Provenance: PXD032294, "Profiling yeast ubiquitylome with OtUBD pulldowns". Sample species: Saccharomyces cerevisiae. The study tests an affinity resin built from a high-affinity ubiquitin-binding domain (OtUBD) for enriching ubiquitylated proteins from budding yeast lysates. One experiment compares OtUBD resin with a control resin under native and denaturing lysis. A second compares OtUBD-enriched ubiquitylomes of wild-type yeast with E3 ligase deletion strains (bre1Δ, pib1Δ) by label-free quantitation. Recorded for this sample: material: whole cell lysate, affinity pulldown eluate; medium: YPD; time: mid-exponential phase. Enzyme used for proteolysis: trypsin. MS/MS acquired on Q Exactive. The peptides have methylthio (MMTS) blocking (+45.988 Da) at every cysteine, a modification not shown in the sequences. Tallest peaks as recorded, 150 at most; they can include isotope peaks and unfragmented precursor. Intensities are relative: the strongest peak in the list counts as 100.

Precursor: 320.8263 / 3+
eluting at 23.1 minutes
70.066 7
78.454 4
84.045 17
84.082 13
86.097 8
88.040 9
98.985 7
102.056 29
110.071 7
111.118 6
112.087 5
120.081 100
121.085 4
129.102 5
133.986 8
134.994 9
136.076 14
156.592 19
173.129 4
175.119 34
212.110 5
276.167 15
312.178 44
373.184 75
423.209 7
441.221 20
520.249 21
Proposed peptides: {"RTDFEHR": "98%"}
Mods: none; Precursor error: -0.3 ppm; Intensity explained: 80%; Bonds covered: 4 of 6; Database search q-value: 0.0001; Taxon: Saccharomyces cerevisiae; Observed mass: 959.457 Da
Peak identities: 175.119 [y_1], 312.178 [y_2], 156.592 [y_2 2+], 441.221 [y_3], 373.184 [b_3], 520.249 [b_4], 423.209 [y_3-H2O], 212.110 [y_3-H2O 2+], 84.045 [imm. E-H2O], 88.040 [imm. D], 102.056 [imm. E], 110.071 [imm. H], 112.087 [imm. R-NH3], 120.081 [imm. F], 121.085 [imm. F isotope]